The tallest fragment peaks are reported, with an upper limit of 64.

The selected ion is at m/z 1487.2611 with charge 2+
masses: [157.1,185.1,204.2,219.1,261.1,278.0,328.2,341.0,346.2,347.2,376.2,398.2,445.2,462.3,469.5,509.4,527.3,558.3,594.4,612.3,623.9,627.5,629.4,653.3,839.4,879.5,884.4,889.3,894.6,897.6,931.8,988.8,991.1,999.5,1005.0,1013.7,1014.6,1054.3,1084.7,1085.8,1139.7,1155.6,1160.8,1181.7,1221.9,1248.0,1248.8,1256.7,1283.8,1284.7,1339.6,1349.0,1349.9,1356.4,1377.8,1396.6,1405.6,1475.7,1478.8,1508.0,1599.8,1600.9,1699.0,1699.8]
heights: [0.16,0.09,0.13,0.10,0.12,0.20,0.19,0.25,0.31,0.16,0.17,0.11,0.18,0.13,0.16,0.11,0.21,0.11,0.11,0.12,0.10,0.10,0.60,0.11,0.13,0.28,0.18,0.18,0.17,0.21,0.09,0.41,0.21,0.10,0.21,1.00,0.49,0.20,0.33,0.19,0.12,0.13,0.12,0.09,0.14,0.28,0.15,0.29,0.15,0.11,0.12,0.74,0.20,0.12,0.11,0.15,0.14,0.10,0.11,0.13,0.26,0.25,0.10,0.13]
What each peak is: 346.2 (y3 +QAK), 445.2 (y4 +V), 558.3 (y5 +L), 629.4 (y6 +A), 1013.7 (y10), 1084.7 (y11 +A), 1155.6 (y12 +A), 1283.8 (y13 +Q), 1599.8 (y16 +TTN), 1699.0 (y17 +V), 1256.7 (y25(2+)), 1349.0 (y27(2+) +PS), 278.0 (b2 +YN), 889.3 (b8), 1475.7 (b14), 328.2 (y3-18), 612.3 (y6-17), 261.1 (b2-17), 1014.6 (y10 iso1), 1085.8 (y11 iso1), 1284.7 (y13 iso1), 1600.9 (y16 iso1)
Rank 1: YNPSPDQSVSVTVTTNQAAPSSIALVQAK
Est. probability: 0.99
Theoretical neutral mass: 2972.5091 Da | Precursor error: -0.5 ppm | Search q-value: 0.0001 | Protein: Ephrin type-A receptor 4 (Epha4, Q03137) | Organism: Mus musculus | Order not shown by the fragments: Y1-N2, P3-S4, P5-S8, V9-T12, T15-N16, P20-I23, Q27-K29

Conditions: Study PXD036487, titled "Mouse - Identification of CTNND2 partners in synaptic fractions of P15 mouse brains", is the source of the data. Derived from Mus musculus. The study seeks binding partners of the synaptic protein CTNND2 (delta-catenin) in developing synapses. Synaptic membrane fractions from postnatal day 15 mouse brains were immunoprecipitated with an anti-CTNND2 antibody or control rabbit IgG, and the bound proteins were identified by LC-MS/MS. Recorded for this sample: strain: Swiss; material: brain synaptic membrane fraction; time: postnatal day 15. Digested with trypsin. Acquisition details: instrument Orbitrap Fusion, fragmentation HCD. Fragment tolerance: 0.5 m/z.